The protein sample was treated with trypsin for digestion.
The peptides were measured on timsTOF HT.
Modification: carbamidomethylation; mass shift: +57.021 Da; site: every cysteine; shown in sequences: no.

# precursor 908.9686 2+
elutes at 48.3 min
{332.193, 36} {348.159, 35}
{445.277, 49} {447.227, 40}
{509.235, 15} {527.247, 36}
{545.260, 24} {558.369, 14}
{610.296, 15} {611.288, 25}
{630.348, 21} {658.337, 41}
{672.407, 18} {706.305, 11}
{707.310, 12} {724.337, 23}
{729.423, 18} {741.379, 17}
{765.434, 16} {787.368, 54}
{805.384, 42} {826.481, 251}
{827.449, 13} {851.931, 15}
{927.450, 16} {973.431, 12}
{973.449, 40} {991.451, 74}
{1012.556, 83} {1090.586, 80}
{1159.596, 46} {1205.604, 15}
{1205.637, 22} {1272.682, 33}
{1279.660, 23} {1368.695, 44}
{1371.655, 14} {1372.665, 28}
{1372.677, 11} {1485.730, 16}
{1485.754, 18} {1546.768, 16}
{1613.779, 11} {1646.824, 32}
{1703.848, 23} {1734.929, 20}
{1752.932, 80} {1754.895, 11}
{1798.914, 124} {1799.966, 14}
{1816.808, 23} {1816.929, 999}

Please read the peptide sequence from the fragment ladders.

With a charge of 2+, the precursor at m/z 908.9686 amounts to 1815.923 Da as a neutral molecule.

Beginning at water plus a proton (19.018), read the y ions from the C-terminus:
y 332.193: +313.175 = unidentified residues
y 445.277: +113.084 = L/I
y 558.369: +113.092 = L/I
y 672.407: +114.038 = N
y 729.423: +57.016 = G
y 826.481: +97.058 = P
y 1012.556: +186.075 = W
y 1159.596: +147.040 = M(+15.99)
y 1272.682: +113.086 = L/I
y 1646.824: +374.142 = unidentified residues
y 1703.848: +57.024 = G
What is left from the last y ion to MH+: 113.08 = L/I

b ions, from the N-terminus, starting at a proton (1.007):
b 545.260: +544.253 = unidentified residues
b 658.337: +113.077 = L/I
b 805.384: +147.047 = M(+15.99)
b 991.451: +186.067 = W
b 1372.665: +381.214 = unidentified residues
b 1485.730: +113.065 = L/I
b 1613.779: +128.049 = Q
Step from the last b ion to MH+ less water: 185.14 = unidentified residues

Result: LG{374.142}LM(ox)WPGNLLQ{185.14}, incomplete where a mass is shown. Mass does not tell L from I, so L stands for either.

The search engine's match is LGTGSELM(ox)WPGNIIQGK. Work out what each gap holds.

TGSE weighs 374.144, for the gap of 374.142.
GK weighs 185.116, for the gap of 185.14.
The peptide's calculated mass is 1815.919 Da.

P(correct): 99%
Labelled peaks: y3 (332.19), y4 (445.28), y5 (558.37), y6 (672.41), y7 (729.42), y8 (826.48), y9 (1012.56), y10 (1159.60), y11 (1272.68), y15 (1646.82), y16 (1703.85), b6 (545.26), b7 (658.34), b8 (805.38), b9 (991.45), b13 (1372.67), b14 (1485.73), b15 (1613.78), b6-H2O (527.25), b8-CH4SO (741.38), b8-H2O (787.37), b9-H2O (973.45), a7 (630.35), prec (1816.93)
Likely also present: TM(ox)VVYNPDITNYIVR/2 at m/z 907.46, with b3 (348.16), b4 (447.23), b5 (610.30), b6 (724.34), y9 (1090.59)